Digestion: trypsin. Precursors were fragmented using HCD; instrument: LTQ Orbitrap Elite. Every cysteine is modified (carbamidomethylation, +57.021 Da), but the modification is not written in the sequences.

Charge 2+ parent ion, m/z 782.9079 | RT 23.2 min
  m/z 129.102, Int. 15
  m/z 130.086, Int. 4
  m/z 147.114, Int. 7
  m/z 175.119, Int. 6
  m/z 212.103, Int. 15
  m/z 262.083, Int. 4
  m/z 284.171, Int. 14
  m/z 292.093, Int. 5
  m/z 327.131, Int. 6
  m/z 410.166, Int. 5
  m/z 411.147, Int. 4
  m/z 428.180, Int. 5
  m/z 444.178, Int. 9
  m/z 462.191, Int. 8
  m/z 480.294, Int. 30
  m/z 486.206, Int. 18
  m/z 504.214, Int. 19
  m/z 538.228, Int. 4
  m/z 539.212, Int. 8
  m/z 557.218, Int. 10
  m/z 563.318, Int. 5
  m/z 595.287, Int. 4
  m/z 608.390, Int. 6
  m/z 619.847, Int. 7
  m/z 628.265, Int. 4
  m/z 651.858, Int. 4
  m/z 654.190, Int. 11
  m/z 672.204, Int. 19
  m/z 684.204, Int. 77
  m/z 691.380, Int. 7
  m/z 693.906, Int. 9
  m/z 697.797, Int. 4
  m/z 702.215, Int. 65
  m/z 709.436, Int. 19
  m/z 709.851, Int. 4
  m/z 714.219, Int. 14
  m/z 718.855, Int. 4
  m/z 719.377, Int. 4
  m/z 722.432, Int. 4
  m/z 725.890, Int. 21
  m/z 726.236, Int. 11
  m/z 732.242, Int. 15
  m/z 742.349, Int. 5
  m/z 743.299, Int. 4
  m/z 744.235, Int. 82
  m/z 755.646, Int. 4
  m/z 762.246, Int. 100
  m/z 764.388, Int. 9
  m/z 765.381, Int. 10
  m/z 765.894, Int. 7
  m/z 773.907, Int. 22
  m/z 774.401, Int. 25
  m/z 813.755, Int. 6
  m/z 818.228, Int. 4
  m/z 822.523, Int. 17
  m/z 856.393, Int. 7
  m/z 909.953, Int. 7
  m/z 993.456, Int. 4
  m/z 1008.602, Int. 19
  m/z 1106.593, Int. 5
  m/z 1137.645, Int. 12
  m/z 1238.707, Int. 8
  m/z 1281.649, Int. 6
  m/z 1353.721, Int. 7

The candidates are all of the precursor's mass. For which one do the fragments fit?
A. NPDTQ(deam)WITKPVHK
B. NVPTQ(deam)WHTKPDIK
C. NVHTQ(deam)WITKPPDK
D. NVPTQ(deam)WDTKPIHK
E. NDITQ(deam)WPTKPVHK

Final answer: A, NPDTQ(deam)WITKPVHK.

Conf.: secure
Fragment ions: 147.114 is y1; 284.171 is y2; 480.294 is y4; 608.390 is y5; 709.436 is y6; 822.523 is y7; 1008.602 is y8; 1137.645 is y9; 1238.707 is y10; 619.847 is y10++; 1353.721 is y11; 725.890 is y12++; 212.103 is b2; 327.131 is b3; 428.180 is b4; 557.218 is b5; 743.299 is b6; 856.393 is b7; 1281.649 is b11; 709.851 is b12++; 129.102 is y1-H2O; 130.086 is y1-NH3; 410.166 is b4-H2O; 411.147 is b4-NH3; 539.212 is b5-H2O; 773.907 is prec-H2O++; 774.401 is prec-NH3++